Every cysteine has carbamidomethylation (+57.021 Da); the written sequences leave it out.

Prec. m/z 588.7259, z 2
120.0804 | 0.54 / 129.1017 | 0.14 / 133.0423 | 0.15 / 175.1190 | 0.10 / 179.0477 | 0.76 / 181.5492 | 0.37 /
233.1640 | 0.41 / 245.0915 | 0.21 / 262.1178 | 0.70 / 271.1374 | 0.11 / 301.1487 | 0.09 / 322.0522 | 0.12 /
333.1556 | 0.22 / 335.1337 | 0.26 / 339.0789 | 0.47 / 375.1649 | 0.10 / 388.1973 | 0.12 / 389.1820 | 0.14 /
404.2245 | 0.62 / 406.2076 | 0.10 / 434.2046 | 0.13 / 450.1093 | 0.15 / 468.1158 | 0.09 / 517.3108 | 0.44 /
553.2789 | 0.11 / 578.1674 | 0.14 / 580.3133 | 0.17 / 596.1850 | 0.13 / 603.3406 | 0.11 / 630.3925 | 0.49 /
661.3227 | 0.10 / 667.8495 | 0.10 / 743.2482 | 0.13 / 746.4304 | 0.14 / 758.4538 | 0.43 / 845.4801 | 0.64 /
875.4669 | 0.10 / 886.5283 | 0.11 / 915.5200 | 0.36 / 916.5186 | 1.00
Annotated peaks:
- 179.0477: y1 +C
- 339.0789: y2 +C
- 468.1158: y3 +E
- 596.1850: y4 +Q
- 743.2482: y5 +F
- 335.1337: b3 +YNG
- 434.2046: b4 +V
- 450.1093: y3-18
- 578.1674: y4-18
- 406.2076: a4
- 271.1374: internal-NGV
- 120.0804: Imm-F
- 133.0423: Imm-C(cam)
Call: YNGVFQECC [near certain, 99%]
Mods: only the fixed ones
Molecular formula: C49H69N13O17S2
Precursor mass error: -0.3 ppm
Explained intensity: 29%
Cleavages seen: 6 of 8
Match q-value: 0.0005
Protein match: Albumin (ALB, P02769)
Protein positions: 184-192
Taxon: Bos taurus
Measured neutral mass: 1175.437 Da
Cleavage: one end was not made by the enzyme
Residues the ladder does not order: Y1-G3

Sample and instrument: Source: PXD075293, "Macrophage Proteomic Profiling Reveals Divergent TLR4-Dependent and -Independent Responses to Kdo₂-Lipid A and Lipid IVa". The sample is from Mus musculus. Proteins were subjected to digestion with trypsin. The mass spectrometer used was LTQ Orbitrap Elite, with HCD as the fragmentation method.